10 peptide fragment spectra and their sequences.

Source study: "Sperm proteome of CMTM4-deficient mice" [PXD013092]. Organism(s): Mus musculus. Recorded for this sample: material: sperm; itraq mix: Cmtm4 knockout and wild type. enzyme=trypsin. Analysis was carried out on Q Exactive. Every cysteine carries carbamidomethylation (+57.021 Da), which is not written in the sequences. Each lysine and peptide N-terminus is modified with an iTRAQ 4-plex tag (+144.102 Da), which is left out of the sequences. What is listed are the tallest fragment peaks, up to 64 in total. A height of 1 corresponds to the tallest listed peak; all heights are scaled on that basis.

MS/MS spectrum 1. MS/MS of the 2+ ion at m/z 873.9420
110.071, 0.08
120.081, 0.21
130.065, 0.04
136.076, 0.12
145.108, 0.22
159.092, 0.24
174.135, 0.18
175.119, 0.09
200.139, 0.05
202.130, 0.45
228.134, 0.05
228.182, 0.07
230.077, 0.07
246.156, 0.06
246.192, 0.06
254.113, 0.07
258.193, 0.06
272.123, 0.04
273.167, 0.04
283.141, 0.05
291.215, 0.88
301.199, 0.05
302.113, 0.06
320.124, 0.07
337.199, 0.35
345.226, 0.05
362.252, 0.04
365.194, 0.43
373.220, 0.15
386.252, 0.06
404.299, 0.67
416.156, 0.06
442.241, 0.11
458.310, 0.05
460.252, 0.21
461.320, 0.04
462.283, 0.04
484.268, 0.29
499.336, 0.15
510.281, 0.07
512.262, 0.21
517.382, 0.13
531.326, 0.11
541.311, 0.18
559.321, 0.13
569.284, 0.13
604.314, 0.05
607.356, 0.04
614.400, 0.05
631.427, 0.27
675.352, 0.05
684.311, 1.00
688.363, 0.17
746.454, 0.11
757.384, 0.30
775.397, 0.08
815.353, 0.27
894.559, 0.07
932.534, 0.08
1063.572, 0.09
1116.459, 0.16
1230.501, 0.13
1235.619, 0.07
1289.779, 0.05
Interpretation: GYFGDMWDNILK
Confidence: near certain
Peaks accounted for: 684.311 -> b5 | 291.215 -> y1 | 404.299 -> y2 | 202.130 -> b1 | 365.194 -> b2 | 337.199 -> a2 | 484.268 -> a3 | 815.353 -> b6 | 631.427 -> y4 | 159.092 -> immonium W | 145.108 -> cleaved tag | 120.081 -> immonium F | 512.262 -> b3 | 174.135 -> a1 | 1116.459 -> b8 | 569.284 -> b4 | 1230.501 -> b9 | 517.382 -> y3 | 136.076 -> immonium Y | 746.454 -> y5 | 1063.572 -> y7 | 932.534 -> y6 | 320.124 -> int. FGD | 230.077 -> int. DN | 1235.619 -> y9 | 416.156 -> int. WDN | 302.113 -> int. WD | 200.139 -> int. NI-CO | 228.134 -> int. NI | 614.400 -> y4-NH3

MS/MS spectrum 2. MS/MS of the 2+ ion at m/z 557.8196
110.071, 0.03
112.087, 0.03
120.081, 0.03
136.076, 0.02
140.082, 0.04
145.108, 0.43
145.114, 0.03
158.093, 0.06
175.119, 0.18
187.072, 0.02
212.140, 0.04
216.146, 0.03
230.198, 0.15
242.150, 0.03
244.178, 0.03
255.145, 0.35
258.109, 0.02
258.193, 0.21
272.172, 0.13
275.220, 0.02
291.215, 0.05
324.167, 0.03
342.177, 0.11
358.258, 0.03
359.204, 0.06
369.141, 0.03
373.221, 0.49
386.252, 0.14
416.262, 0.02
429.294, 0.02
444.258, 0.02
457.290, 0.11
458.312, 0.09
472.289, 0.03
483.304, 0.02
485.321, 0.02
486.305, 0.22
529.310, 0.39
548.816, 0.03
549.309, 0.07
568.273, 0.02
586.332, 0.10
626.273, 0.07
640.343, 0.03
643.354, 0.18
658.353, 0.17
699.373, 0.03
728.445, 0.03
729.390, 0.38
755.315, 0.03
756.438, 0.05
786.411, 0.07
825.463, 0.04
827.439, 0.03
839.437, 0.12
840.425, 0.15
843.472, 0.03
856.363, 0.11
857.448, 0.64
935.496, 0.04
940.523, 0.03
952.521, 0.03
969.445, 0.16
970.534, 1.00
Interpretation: LQAEGLSPR
Confidence: near certain
Peaks accounted for: 857.448 -> y8 | 145.108 -> cleaved tag | 529.310 -> y5 | 729.390 -> y7 | 255.145 -> y2-NH3 | 258.193 -> b1 | 643.354 -> b5 | 175.119 -> y1 | 658.353 -> y6 | 230.198 -> a1 | 840.425 -> y8-NH3 | 386.252 -> b2 | 272.172 -> y2 | 839.437 -> y8-H2O | 457.290 -> b3 | 342.177 -> y3-NH3 | 586.332 -> b4 | 549.309 -> precursor-NH3(2+) | 359.204 -> y3 | 158.093 -> y1-NH3 | 756.438 -> b6 | 825.463 -> b7-H2O | 940.523 -> b8 | 843.472 -> b7 | 728.445 -> a6 | 112.087 -> immonium R-NH3 | 640.343 -> y6-H2O | 358.258 -> a2 | 548.816 -> precursor-H2O(2+) | 472.289 -> y4 | 258.109 -> int. AEG | 429.294 -> a3 | 187.072 -> int. EG

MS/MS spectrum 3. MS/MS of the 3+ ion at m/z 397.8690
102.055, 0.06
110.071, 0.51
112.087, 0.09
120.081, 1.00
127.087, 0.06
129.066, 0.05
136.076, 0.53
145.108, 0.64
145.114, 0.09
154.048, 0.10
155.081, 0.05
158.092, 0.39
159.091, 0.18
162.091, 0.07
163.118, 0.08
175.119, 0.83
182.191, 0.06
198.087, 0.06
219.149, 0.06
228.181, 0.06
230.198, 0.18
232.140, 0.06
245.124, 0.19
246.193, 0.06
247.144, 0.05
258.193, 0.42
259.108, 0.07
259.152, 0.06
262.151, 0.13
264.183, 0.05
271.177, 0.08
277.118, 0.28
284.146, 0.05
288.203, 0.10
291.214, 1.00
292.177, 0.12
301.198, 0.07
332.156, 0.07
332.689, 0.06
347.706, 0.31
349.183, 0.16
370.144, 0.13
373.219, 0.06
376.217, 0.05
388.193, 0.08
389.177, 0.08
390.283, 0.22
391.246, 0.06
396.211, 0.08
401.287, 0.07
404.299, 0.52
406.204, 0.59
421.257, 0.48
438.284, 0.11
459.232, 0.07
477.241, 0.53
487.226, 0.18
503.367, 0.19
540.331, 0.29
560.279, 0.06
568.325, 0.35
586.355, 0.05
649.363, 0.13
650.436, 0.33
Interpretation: IYFM[+15.9949]AGSSR
Confidence: near certain
Peaks accounted for: 120.081 -> immonium F | 175.119 -> y1 | 145.108 -> cleaved tag | 406.204 -> y4 | 136.076 -> immonium Y | 477.241 -> y5 | 421.257 -> b2 | 258.193 -> b1 | 158.092 -> y1-NH3 | 568.325 -> b3 | 540.331 -> a3 | 245.124 -> y2-NH3 | 230.198 -> a1 | 349.183 -> y3 | 262.151 -> y2 | 112.087 -> immonium R-NH3 | 389.177 -> y4-NH3 | 388.193 -> y4-H2O | 332.156 -> y3-NH3 | 459.232 -> y5-H2O | 560.279 -> y6-CH4SO | 129.066 -> int. AG

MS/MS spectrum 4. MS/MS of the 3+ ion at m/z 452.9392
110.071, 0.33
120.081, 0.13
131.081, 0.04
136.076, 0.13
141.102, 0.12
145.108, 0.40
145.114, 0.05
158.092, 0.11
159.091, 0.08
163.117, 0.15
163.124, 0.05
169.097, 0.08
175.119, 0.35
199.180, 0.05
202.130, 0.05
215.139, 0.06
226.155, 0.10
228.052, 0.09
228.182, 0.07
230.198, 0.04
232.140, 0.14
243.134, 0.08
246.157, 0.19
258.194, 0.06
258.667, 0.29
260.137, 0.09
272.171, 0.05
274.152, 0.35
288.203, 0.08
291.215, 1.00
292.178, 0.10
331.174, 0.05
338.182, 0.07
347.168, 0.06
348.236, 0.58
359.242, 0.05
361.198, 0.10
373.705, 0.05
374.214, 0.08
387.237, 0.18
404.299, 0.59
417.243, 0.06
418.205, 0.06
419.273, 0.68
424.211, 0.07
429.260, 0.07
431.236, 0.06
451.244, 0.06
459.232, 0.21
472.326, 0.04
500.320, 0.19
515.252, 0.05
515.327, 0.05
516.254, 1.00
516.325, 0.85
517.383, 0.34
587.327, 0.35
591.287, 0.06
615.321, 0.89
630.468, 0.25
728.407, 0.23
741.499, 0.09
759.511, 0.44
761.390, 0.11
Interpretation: DAQGVLIPAGK
Confidence: near certain
Peaks accounted for: 291.215 -> y1 | 516.254 -> b4 | 615.321 -> b5 | 516.325 -> y4 | 419.273 -> y3 | 348.236 -> y2 | 145.108 -> cleaved tag | 587.327 -> a5 | 258.667 -> y4(2+) | 728.407 -> b6 | 459.232 -> b3 | 232.140 -> a1 | 141.102 -> int. PA-CO | 260.137 -> b1 | 169.097 -> int. PA | 431.236 -> a3 | 331.174 -> b2

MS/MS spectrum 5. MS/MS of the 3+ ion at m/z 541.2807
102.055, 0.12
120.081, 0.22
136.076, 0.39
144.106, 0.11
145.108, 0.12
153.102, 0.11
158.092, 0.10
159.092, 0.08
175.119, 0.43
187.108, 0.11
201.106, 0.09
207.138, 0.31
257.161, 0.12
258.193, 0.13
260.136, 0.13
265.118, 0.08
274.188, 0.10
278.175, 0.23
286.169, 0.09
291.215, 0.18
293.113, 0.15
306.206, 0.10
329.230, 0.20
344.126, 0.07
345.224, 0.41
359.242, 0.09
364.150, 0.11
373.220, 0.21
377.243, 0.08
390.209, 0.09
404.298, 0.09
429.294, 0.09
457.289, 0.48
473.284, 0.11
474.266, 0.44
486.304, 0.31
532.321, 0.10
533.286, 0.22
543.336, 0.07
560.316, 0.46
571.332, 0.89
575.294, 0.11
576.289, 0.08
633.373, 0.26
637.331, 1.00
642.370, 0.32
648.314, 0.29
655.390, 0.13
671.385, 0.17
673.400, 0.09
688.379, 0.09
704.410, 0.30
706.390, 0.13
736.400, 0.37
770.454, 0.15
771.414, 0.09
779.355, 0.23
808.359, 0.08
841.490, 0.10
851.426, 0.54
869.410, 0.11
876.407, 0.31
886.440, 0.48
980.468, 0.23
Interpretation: LAQNAEDVYEAVR
Confidence: near certain
Peaks accounted for: 637.331 -> y5 | 571.332 -> b4 | 851.426 -> y7 | 886.440 -> b7 | 457.289 -> b3 | 474.266 -> y4 | 175.119 -> y1 | 345.224 -> y3 | 136.076 -> immonium Y | 736.400 -> y6 | 642.370 -> b5 | 980.468 -> y8 | 329.230 -> b2 | 293.113 -> int. YE | 258.193 -> b1 | 145.108 -> cleaved tag | 102.055 -> immonium E | 257.161 -> y2-NH3 | 869.410 -> b7-NH3 | 364.150 -> int. YEA | 274.188 -> y2 | 158.092 -> y1-NH3 | 771.414 -> b6 | 429.294 -> a3 | 265.118 -> int. YE-CO | 543.336 -> a4

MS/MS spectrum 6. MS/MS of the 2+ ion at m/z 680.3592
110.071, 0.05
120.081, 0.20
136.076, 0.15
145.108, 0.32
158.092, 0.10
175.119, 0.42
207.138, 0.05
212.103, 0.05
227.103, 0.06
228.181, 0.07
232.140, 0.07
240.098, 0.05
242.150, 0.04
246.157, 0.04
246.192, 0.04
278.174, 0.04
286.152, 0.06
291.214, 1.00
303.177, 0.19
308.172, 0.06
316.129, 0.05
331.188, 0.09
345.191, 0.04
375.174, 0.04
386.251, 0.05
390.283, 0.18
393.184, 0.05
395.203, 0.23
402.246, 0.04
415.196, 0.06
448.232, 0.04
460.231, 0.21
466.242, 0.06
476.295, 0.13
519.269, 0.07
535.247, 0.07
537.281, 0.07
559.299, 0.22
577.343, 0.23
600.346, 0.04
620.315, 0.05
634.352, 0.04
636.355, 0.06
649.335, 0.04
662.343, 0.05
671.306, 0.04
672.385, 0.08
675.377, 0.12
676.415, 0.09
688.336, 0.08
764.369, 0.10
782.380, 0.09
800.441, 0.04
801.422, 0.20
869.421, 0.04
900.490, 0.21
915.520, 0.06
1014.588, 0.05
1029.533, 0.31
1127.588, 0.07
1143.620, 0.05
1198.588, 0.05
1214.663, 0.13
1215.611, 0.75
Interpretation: WEVLQQEQR
Confidence: near certain
Peaks accounted for: 175.119 -> y1 | 145.108 -> cleaved tag | 1029.533 -> y8 | 559.299 -> b3 | 460.231 -> b2 | 900.490 -> y7 | 801.422 -> y6 | 303.177 -> y2 | 158.092 -> y1-NH3 | 331.188 -> b1 | 688.336 -> y5 | 672.385 -> b4 | 286.152 -> y2-NH3 | 415.196 -> y3-NH3 | 800.441 -> b5 | 671.306 -> y5-NH3

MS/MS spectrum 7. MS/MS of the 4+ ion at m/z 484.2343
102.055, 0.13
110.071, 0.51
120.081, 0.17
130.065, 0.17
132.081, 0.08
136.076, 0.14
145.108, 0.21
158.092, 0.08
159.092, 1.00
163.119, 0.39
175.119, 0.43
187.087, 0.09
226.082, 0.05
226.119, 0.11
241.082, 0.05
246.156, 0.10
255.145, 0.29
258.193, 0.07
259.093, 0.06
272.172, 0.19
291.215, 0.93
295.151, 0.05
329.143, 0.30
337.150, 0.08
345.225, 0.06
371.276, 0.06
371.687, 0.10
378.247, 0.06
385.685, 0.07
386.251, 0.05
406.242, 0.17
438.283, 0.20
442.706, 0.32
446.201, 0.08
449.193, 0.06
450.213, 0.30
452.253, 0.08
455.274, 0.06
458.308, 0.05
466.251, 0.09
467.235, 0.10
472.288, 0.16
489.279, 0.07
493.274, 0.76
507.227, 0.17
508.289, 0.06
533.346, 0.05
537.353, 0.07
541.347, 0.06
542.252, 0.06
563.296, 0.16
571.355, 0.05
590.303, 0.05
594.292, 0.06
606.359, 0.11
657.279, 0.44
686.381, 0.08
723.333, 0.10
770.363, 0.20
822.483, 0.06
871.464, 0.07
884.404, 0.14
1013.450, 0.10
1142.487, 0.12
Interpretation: MHEDINEEWISDK
Confidence: near certain
Peaks accounted for: 159.092 -> immonium W | 291.215 -> y1 | 493.274 -> y3 | 110.071 -> immonium H | 657.279 -> b4 | 442.706 -> b6(2+) | 329.143 -> b4(2+) | 145.108 -> cleaved tag | 770.363 -> b5 | 406.242 -> y2 | 507.227 -> b7(2+) | 884.404 -> b6 | 102.055 -> immonium E | 1142.487 -> b8 | 606.359 -> y4 | 1013.450 -> b7 | 385.685 -> b5(2+) | 542.252 -> b3 | 259.093 -> int. EE | 241.082 -> int. EE-H2O

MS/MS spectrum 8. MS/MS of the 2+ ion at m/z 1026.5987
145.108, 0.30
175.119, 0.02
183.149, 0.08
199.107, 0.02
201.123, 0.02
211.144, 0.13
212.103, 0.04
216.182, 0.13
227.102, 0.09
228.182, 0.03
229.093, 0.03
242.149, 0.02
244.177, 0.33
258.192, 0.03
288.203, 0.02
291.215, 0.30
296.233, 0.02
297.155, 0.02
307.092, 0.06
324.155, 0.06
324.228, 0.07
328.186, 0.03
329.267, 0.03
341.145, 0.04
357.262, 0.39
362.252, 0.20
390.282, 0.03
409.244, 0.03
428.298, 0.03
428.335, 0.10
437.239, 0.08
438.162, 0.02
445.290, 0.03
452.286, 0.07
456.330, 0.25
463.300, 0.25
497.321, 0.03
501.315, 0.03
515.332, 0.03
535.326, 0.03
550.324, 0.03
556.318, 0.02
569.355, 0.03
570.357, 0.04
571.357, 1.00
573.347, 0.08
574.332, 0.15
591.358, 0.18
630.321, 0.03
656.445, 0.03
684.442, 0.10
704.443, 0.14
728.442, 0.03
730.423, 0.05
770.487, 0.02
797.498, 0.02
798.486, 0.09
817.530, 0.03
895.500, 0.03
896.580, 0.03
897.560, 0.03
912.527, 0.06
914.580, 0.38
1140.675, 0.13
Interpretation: VLVDINNPEPLIQTAK
Confidence: near certain
Peaks accounted for: 571.357 -> b4 | 357.262 -> b2 | 914.580 -> y7 | 244.177 -> b1 | 291.215 -> y1 | 145.108 -> cleaved tag | 456.330 -> b3 | 463.300 -> y3 | 362.252 -> y2 | 591.358 -> y4 | 574.332 -> y4-NH3 | 704.443 -> y5 | 1140.675 -> y9 | 216.182 -> a1 | 211.144 -> int. PL | 684.442 -> b5 | 428.335 -> a3 | 227.102 -> int. PE | 798.486 -> b6 | 183.149 -> int. PL-CO | 437.239 -> int. PEPL | 573.347 -> y4-H2O | 324.228 -> int. PLI | 452.286 -> int. PLIQ | 912.527 -> b7 | 324.155 -> int. PEP | 341.145 -> int. NPE | 212.103 -> int. NP | 550.324 -> int. PEPLI | 895.500 -> b7-NH3 | 328.186 -> int. LVD | 229.093 -> int. NN | 897.560 -> y7-NH3 | 817.530 -> y6 | 445.290 -> y3-H2O | 329.267 -> a2 | 656.445 -> a5 | 199.107 -> int. PE-CO | 242.149 -> int. IQ | 770.487 -> a6

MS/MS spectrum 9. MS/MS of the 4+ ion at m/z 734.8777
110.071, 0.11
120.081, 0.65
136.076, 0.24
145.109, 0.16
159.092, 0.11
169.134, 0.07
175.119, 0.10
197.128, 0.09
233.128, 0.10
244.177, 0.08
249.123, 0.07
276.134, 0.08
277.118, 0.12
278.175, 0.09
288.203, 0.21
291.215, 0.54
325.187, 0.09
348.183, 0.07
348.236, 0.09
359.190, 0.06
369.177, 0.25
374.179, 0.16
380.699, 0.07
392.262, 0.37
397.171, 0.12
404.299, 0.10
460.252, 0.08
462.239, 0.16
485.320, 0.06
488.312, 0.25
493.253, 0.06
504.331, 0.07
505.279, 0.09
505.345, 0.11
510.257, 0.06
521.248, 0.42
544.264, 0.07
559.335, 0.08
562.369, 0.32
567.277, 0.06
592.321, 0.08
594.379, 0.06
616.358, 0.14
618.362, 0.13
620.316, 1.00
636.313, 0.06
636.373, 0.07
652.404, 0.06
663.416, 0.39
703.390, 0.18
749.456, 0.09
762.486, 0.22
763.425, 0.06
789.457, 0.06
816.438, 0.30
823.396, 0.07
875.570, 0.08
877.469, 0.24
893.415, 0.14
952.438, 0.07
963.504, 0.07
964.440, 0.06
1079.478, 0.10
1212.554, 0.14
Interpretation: NDFVPVFESSSNSMTFQIVTGLTK
Confidence: near certain
Peaks accounted for: 620.316 -> b4 | 120.081 -> immonium F | 291.215 -> y1 | 521.248 -> b3 | 663.416 -> y5 | 392.262 -> y2 | 562.369 -> y4 | 816.438 -> b6 | 762.486 -> y6 | 374.179 -> b2 | 145.109 -> cleaved tag | 277.118 -> int. FE | 505.345 -> y3 | 197.128 -> int. VP | 875.570 -> y7 | 592.321 -> a4 | 276.134 -> int. FQ | 249.123 -> int. TF | 169.134 -> int. VP-CO | 963.504 -> b7 | 493.253 -> a3

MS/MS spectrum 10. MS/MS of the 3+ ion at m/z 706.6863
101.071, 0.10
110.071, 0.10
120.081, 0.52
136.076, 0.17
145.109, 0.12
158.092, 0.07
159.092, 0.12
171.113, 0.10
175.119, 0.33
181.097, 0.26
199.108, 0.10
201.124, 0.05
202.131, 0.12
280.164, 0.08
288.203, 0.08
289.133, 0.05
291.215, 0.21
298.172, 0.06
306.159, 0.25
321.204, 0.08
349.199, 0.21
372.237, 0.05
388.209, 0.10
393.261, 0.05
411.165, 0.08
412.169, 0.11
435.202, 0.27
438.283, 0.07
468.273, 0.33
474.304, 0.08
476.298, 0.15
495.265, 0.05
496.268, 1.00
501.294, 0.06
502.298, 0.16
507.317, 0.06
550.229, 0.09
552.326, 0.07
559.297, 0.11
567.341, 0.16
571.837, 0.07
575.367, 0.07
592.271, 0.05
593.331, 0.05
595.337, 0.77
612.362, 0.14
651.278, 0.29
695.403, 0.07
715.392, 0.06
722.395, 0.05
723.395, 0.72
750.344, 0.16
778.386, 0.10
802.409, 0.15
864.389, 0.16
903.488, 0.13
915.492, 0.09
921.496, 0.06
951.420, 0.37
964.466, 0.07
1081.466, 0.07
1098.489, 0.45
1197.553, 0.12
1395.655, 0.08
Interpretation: GFFVQPTVFSNVTDEMR
Confidence: near certain
Peaks accounted for: 496.268 -> b3 | 595.337 -> b4 | 723.395 -> b5 | 120.081 -> immonium F | 1098.489 -> y9 | 951.420 -> y8 | 175.119 -> y1 | 468.273 -> a3 | 651.278 -> y5 | 435.202 -> y3 | 181.097 -> int. PT-H2O | 306.159 -> y2 | 349.199 -> b2 | 864.389 -> y7 | 567.341 -> a4 | 750.344 -> y6 | 903.488 -> b7-H2O | 202.131 -> b1 | 145.109 -> cleaved tag | 1197.553 -> y10 | 101.071 -> immonium Q | 171.113 -> int. PT-CO | 199.108 -> int. PT | 550.229 -> y4 | 321.204 -> a2 | 1395.655 -> y12 | 158.092 -> y1-NH3 | 695.403 -> a5 | 1081.466 -> y9-NH3 | 921.496 -> b7 | 201.124 -> int. TV | 289.133 -> y2-NH3